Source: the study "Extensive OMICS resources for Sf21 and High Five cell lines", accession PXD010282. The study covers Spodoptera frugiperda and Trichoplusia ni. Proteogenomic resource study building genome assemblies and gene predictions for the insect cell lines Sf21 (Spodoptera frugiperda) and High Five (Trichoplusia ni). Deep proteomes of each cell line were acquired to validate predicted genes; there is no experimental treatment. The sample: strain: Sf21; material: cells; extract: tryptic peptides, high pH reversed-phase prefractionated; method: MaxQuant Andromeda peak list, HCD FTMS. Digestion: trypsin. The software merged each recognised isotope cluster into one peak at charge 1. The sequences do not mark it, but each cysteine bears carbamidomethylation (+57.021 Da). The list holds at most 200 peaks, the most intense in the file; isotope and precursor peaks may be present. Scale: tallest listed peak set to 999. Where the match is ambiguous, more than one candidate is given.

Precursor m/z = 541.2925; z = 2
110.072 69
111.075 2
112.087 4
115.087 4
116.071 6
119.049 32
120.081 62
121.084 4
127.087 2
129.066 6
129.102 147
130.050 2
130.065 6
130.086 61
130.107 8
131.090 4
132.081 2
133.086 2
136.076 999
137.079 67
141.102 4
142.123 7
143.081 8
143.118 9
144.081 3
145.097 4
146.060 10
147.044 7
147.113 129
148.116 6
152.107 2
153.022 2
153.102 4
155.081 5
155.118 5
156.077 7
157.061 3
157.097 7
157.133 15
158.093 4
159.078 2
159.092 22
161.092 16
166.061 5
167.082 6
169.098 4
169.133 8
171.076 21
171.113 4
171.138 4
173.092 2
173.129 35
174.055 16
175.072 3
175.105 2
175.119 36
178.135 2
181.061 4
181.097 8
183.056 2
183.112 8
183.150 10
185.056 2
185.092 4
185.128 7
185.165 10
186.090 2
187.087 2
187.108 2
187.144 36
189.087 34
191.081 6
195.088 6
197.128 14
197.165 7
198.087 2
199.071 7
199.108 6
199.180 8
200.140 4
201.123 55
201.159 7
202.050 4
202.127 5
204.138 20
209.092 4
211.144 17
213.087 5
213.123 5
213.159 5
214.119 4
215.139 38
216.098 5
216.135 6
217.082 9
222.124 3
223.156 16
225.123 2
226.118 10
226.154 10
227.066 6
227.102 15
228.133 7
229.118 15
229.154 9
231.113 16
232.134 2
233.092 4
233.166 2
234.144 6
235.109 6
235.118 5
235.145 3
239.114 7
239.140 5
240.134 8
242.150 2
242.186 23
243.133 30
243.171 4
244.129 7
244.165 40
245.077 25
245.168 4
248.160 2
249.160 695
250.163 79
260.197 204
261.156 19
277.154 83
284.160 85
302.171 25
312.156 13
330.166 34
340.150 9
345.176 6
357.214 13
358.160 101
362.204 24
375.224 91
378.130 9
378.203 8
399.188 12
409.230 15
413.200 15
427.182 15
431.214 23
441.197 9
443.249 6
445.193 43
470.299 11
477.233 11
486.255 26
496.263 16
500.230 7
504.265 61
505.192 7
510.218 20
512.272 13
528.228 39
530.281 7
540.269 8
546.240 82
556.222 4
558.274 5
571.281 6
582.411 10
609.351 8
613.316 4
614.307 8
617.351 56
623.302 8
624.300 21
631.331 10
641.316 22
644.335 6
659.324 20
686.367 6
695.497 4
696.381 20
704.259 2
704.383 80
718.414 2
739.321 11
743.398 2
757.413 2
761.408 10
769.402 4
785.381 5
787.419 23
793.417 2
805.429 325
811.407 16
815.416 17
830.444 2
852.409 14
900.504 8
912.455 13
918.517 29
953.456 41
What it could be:
  YITSLEDLK - 99%
Modified residues: none
Monoisotopic mass: 1080.5703 Da
Mass error: +0.1 ppm
Intensity explained: 73%
Bond coverage: 8 of 8
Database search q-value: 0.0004
Fragment ions: 129.10 -> y1-H2O, 130.09 -> y1-NH3, 131.09 -> y1-NH3 isotope, 136.08 -> immonium Y, 137.08 -> immonium Y isotope, 147.11 -> y1, 148.12 -> y1 isotope, 161.09 -> TS-CO internal, 171.08 -> TS-H2O internal, 173.13 -> SL-CO internal, 183.11 -> SL-H2O internal, 187.14 -> IT-CO internal, 189.09 -> TS internal, 197.13 -> IT-H2O internal, 201.12 -> SL internal, 202.13 -> SL internal isotope, 215.14 -> IT internal, 217.08 -> ED-CO internal, 225.12 -> LE-H2O internal, 227.07 -> ED-H2O internal, 229.12 -> DL internal, 242.19 -> y2-H2O, 243.13 -> LE internal, 243.17 -> y2-NH3, 245.08 -> ED internal, 249.16 -> a2, 250.16 -> a2 isotope, 260.20 -> y2, 277.15 -> b2, 284.16 -> ITS-H2O internal, 302.17 -> ITS internal, 312.16 -> SLE-H2O internal, 330.17 -> SLE internal, 340.15 -> LED-H2O internal, 357.21 -> y3-H2O, 358.16 -> LED internal, 375.22 -> y3, 378.20 -> b3, 431.21 -> TSLE internal, 445.19 -> SLED internal, 486.26 -> y4-H2O, 504.27 -> y4, 617.35 -> y5, 686.37 -> y6-H2O, 704.38 -> y6, 787.42 -> y7-H2O, 805.43 -> y7, 900.50 -> y8-H2O, 918.52 -> y8